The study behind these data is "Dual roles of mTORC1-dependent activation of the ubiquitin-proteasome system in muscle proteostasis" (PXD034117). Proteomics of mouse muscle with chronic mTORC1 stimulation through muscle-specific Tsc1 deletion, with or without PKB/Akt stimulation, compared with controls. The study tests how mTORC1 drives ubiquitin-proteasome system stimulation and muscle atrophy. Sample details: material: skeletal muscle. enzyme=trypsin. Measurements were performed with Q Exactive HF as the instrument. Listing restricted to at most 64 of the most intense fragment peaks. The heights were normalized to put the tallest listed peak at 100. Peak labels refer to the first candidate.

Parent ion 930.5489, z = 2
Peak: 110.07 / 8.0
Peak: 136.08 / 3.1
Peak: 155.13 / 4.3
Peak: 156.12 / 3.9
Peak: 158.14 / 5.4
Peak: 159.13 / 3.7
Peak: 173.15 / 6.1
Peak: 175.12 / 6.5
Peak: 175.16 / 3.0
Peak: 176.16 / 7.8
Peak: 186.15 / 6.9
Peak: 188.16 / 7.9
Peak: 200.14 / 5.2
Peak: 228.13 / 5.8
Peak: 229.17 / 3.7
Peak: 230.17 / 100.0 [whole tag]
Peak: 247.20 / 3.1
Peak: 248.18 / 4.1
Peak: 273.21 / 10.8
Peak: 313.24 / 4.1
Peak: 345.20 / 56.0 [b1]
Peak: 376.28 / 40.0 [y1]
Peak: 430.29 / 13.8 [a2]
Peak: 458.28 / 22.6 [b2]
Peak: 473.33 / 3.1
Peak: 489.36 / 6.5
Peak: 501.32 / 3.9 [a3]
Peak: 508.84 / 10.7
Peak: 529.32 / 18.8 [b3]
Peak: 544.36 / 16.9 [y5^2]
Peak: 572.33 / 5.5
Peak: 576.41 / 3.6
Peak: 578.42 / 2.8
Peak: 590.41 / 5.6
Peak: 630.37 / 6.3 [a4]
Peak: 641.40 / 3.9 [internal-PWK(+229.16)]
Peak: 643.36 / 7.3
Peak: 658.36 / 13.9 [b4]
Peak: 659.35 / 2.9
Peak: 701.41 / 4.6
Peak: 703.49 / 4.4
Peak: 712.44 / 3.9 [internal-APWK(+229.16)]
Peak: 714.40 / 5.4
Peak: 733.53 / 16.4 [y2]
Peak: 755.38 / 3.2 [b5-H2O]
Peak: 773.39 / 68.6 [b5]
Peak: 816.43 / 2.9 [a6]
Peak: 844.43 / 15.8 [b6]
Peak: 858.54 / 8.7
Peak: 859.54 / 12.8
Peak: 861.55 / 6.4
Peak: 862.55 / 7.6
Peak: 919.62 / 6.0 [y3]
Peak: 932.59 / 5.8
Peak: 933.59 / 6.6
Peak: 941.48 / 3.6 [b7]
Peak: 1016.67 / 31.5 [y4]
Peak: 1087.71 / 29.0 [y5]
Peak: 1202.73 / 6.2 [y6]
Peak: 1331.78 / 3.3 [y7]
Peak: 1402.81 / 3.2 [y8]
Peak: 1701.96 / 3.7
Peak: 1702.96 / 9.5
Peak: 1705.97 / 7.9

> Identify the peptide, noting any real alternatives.
* (+229.16)-DLAEDAPWK(+229.16)K(+229.16) 0.99